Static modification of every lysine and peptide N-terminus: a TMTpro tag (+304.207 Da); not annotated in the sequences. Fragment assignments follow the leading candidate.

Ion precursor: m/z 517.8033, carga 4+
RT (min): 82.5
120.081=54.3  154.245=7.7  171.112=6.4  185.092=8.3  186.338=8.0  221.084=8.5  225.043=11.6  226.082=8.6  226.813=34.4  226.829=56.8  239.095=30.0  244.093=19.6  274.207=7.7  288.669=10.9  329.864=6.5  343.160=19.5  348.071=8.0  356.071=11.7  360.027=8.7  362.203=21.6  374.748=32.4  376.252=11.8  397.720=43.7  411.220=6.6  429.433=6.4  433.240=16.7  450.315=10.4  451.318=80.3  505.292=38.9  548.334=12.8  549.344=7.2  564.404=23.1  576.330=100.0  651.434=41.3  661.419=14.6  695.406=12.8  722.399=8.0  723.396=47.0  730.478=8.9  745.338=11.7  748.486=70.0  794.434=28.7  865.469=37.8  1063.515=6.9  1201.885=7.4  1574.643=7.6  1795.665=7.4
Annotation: y(1) = 451.32; y(2) = 564.40; y(3) = 651.43; y(4) = 748.49; y(4)++ = 374.75; b(1) = 376.25; b(2) = 505.29; b(3) = 576.33; b(4) = 723.40; b(5) = 794.43; b(6) = 865.47; y(4)-H2O = 730.48; a(3) = 548.33; a(4) = 695.41; int. AV = 171.11; int. PS = 185.09; int. EN-H2O = 226.08; int. EN = 244.09; int. VEN = 343.16; immonium F = 120.08
Interpretation: AEAFAAVENIPSIK
Confidence: 99%
Runners-up: none close
PTMs: only the fixed ones; Cleavages seen: 10 of 13; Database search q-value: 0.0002; Source protein: Ribonucleoside-diphosphate reductase subunit beta (nrdB, Q6MLM4)

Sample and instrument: Material from Bdellovibrio bacteriovorus HD100 was analysed. Recorded for this sample: strain: HD100 and K-12 MG1655; material: cell pellet; genotype: wild type; medium: Ca/HEPES buffer. Digestion enzyme: trypsin. Spectra were acquired on Orbitrap Fusion Lumos.